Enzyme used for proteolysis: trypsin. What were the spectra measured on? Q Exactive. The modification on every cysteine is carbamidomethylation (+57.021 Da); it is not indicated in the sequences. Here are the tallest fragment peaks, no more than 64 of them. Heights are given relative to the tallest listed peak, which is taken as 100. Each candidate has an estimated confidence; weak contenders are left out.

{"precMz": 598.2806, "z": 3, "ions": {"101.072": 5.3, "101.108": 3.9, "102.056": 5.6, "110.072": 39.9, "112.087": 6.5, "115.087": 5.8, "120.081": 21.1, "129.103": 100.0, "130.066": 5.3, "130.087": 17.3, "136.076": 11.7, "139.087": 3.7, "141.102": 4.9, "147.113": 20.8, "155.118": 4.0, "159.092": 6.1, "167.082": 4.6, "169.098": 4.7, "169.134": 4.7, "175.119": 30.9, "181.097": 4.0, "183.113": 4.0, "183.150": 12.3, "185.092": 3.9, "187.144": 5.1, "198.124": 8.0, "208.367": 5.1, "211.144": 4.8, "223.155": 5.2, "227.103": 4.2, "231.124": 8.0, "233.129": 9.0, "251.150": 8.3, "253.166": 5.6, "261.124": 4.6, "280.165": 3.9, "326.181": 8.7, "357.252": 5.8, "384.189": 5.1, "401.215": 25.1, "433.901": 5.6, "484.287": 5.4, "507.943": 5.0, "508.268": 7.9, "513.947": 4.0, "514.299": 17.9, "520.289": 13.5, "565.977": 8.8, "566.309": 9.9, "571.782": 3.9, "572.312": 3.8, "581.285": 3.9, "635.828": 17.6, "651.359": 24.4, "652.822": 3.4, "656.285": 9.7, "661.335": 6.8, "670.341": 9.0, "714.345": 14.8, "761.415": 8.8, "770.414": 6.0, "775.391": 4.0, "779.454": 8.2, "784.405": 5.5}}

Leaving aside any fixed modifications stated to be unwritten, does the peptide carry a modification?
Yes, the peptide has phosphorylation on S2.

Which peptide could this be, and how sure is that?
KS[Phospho]LDDDPYKHLPER
ID confidence: 0.98

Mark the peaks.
[(175.119, "y1"), (401.215, "y3"), (514.299, "y4"), (651.359, "y5"), (326.181, "y5++"), (779.454, "y6"), (520.289, "y8++"), (384.189, "y3-NH3"), (198.124, "b2-H3PO4"), (656.285, "b6-H3PO4"), (101.108, "a1"), (102.056, "imm. E"), (110.072, "imm. H"), (112.087, "imm. R-NH3"), (136.076, "imm. Y")]